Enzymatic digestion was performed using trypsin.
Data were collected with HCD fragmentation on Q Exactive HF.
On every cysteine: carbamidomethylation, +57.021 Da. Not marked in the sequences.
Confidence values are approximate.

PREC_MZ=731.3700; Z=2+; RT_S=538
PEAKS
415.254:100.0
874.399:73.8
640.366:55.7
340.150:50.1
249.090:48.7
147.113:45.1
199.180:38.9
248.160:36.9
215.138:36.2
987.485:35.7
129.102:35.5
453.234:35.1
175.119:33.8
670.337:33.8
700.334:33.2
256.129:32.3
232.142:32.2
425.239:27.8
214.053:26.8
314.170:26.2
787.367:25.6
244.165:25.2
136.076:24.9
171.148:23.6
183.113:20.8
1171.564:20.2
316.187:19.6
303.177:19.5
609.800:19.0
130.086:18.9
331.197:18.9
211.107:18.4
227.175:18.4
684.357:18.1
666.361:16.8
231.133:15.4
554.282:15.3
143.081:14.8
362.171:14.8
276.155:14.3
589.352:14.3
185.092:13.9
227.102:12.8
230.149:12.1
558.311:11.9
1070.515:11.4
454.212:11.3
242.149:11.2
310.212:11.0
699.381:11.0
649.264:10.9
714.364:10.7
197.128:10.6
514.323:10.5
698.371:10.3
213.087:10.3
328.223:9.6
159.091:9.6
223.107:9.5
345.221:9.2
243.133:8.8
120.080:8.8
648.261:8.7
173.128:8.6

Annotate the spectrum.
175.119: y1
199.180: a2
227.175: b2
303.177: y2
310.212: b3-H2O
328.223: b3
362.171: int. ITM(+15.99)
700.334: y6
787.367: y7
874.399: y8
987.485: y9
1070.515: y10-CH4SO
1171.564: y11-CH4SO

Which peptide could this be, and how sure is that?
LITM(+15.99)ISSPNGEQR - near certain, 99%

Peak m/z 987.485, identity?
The ion y9 gives the peak at m/z 987.485; it corresponds to the last 9 residues (ISSPNGEQR), charge 1+.